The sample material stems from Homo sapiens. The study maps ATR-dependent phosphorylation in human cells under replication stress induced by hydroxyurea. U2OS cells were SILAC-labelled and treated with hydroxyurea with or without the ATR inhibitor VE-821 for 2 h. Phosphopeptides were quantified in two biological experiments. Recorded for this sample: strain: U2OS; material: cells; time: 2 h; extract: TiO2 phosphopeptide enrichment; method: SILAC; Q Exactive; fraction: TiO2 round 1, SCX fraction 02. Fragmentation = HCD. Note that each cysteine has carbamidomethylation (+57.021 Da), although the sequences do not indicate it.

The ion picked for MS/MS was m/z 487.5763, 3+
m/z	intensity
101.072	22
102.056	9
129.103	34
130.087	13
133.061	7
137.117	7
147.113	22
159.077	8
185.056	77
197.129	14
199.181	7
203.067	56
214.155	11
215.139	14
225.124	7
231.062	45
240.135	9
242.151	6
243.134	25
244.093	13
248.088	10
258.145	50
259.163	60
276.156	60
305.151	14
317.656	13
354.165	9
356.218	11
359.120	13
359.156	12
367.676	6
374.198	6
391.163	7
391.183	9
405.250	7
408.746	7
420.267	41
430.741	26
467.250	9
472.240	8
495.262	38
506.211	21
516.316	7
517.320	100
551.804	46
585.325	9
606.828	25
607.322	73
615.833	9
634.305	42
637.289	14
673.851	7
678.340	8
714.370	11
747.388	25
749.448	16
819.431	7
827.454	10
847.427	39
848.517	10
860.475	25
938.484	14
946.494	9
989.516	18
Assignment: DDQLELIKDDEK
Confidence: high
Modified residues: none
Molecular formula: C61H101N15O26
Matched intensity: 60%
Bonds covered: 10 of 11
Order not fixed by the main ion series: none
Assigned peaks: 101.072 = imm Q | 102.056 = imm E | 129.103 = y1-H2O+ | 130.087 = y1-NH3+ | 147.113 = y1+ | 203.067 = a2+ | 214.155 = int QL-CO | 215.139 = int LE-CO | 225.124 = int LE-H2O | 231.062 = b2+ | 242.151 = int QL | 243.134 = int LE | 244.093 = int DQ | 258.145 = y2-H2O+ | 276.156 = y2+ | 317.656 = y5++ | 356.218 = int LEL | 359.120 = b3+ | 359.156 = int KDD | 374.198 = y6++ | 391.183 = y3+ | 430.741 = y7++ | 472.240 = int IKDD | 495.262 = y8++ | 506.211 = y4+ | 551.804 = y9++ | 606.828 = y10-H2O++ | 607.322 = y10-NH3++ | 615.833 = y10++ | 634.305 = y5+ | 747.388 = y6+ | 860.475 = y7+ | 938.484 = b8-NH3+ | 989.516 = y8+